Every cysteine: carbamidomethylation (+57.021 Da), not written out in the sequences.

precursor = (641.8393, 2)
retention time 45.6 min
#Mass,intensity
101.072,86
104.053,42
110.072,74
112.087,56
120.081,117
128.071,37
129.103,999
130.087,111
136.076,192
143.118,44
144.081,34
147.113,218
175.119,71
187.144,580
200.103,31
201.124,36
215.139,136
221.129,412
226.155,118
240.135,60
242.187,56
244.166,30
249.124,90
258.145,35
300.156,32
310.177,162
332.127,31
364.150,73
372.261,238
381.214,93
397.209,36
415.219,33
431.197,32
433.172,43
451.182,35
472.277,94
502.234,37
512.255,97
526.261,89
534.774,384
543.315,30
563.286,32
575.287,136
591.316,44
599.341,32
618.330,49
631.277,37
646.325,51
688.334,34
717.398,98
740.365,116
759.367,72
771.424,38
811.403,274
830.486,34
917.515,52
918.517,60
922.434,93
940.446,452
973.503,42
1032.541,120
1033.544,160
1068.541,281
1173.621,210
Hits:
- TLKEAVEMAYK [confident, 99%]
Mods: none
Share of listed intensity explained: 62%
Backbone bonds with an ion: 9 of 10
Organism: Homo sapiens
Neutral mass: 1281.664 Da
Ions assigned: 147.113 (y1), 310.177 (y2), 381.214 (y3), 512.255 (y4), 740.365 (y6), 811.403 (y7), 940.446 (y8), 1068.541 (y9), 534.774 (y9++), 591.316 (y10++), 215.139 (b2), 472.277 (b4), 543.315 (b5), 771.424 (b7), 973.503 (b9), 129.103 (y1-H2O), 130.087 (y1-NH3), 922.434 (y8-H2O), 526.261 (y9-NH3++), 187.144 (a2), 240.135 (int(KE-H2O)), 242.187 (int(LK)), 258.145 (int(KE)), 300.156 (int(EAV)), 332.127 (int(EMA)), 431.197 (int(AVEM)), 104.053 (imm(M)), 136.076 (imm(Y))

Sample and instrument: The sample material stems from Homo sapiens. Recorded for this sample: material: bladder tissue; method: LC-MS/MS, Q Exactive HF. Proteins were proteolysed with trypsin. Which fragmentation method? HCD.